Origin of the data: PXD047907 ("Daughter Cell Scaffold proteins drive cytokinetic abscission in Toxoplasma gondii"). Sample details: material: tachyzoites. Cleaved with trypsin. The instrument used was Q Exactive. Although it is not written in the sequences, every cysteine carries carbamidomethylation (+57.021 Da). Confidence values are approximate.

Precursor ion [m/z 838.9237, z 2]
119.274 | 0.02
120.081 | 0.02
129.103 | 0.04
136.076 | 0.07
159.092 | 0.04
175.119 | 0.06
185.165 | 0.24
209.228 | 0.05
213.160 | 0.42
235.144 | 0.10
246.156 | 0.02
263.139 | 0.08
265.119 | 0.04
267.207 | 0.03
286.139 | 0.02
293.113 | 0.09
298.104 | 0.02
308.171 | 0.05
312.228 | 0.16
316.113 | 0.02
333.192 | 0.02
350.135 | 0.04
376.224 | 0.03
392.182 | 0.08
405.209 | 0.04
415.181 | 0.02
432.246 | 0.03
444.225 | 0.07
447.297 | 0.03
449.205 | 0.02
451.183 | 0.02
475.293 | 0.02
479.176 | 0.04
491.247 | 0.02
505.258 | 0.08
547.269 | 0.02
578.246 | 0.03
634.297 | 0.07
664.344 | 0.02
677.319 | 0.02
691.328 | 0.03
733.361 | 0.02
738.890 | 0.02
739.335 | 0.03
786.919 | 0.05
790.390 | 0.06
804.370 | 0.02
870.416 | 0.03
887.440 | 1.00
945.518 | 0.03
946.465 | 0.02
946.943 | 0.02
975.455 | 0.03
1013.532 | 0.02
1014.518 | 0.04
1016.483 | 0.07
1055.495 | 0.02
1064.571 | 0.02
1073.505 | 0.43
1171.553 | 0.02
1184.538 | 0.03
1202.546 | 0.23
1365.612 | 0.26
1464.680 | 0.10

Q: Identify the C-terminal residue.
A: It is arginine (R).

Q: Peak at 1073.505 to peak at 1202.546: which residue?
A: gap=129.041; residue=glutamate (E); residue mass=129.043

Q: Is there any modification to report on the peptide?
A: No, there is none to report.

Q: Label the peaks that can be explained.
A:
m/z 175.119: y(1) +R
m/z 246.156: y(2) +A
m/z 505.258: y(4) +CV
m/z 634.297: y(5) +E
m/z 733.361: y(6) +V
m/z 444.225: y(8)^2+ +PG
m/z 1016.483: y(9) +E
m/z 1073.505: y(10) +G
m/z 1202.546: y(11) +E
m/z 1365.612: y(12) +Y
m/z 1464.680: y(13) +V
m/z 213.160: b(2) +VI
m/z 312.228: b(3) +V
m/z 475.293: b(4) +Y
m/z 870.416: y(8)-NH3
m/z 1055.495: y(10)-H2O
m/z 1184.538: y(11)-H2O
m/z 185.165: a(2)
m/z 447.297: a(4)
m/z 235.144: int VY-CO
m/z 263.139: int VY
m/z 265.119: int YE-CO
m/z 286.139: int GVE
m/z 293.113: int YE
m/z 298.104: int EGE-H2O
m/z 316.113: int EGE
m/z 350.135: int YEG
m/z 376.224: int IVY
m/z 392.182: int VYE
m/z 449.205: int VYEG
m/z 479.176: int YEGE
m/z 136.076: imm Y

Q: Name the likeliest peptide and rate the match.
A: VIVYEGEPGVECVAR - 99%

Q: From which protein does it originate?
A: Putative ATP-binding cassette sub-family E member 1 (TGGT1_216790, A0A125YMA0), residues 545 to 559.

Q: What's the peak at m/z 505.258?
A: The peak at m/z 505.258 is y(4): the last 4 residues (CVAR), charge 1+.

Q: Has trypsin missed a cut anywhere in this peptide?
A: Missed sites: 0.